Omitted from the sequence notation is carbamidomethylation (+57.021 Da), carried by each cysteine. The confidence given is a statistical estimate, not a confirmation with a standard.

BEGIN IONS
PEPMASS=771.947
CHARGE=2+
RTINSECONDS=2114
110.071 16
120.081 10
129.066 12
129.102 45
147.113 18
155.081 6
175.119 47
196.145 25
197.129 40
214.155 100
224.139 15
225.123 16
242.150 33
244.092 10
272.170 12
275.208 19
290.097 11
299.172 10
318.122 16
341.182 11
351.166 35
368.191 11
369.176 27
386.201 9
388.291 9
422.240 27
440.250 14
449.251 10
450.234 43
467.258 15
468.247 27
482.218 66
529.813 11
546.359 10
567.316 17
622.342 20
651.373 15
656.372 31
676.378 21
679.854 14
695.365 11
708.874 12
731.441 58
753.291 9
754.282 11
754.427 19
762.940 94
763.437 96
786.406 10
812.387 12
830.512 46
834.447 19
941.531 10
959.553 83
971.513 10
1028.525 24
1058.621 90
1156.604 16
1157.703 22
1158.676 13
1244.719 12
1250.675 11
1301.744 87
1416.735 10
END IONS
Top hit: QIGSVVEVGQSALKK (99%)
Modified residues: none
Theoretical neutral mass: 1541.8777 Da
Bonds covered: 11 of 14
Protein: DUF2510 domain-containing protein (FRAAL4219, Q0RI11)
Protein's organism: Frankia alni
Precursor neutral mass: 1541.879 Da
Stretches of unproven order: Q1-I2, G9-Q10, S11-A12
Peak annotations: {"147.113": "y1", "275.208": "y2", "388.291": "y3", "546.359": "y5", "731.441": "y7", "830.512": "y8", "959.553": "y9", "1058.621": "y10", "529.813": "y10^2", "1244.719": "y12", "1301.744": "y13", "651.373": "y13^2", "242.150": "b2", "299.172": "b3", "386.201": "b4", "129.102": "y1-H2O", "224.139": "b2-H2O", "225.123": "b2-NH3", "368.191": "b4-H2O", "369.176": "b4-NH3", "467.258": "b5-H2O", "468.247": "b5-NH3", "567.316": "b6-NH3", "695.365": "b7-H2O", "1250.675": "b13-H2O", "214.155": "a2", "762.940": "p-H2O^2", "763.437": "p-NH3^2"}

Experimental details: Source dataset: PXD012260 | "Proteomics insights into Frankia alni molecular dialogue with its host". Taxonomy: Frankia alni ACN14a. The sample: strain: ACN14a. Peptides were produced with trypsin as the protease. For these measurements the instrument was Q Exactive.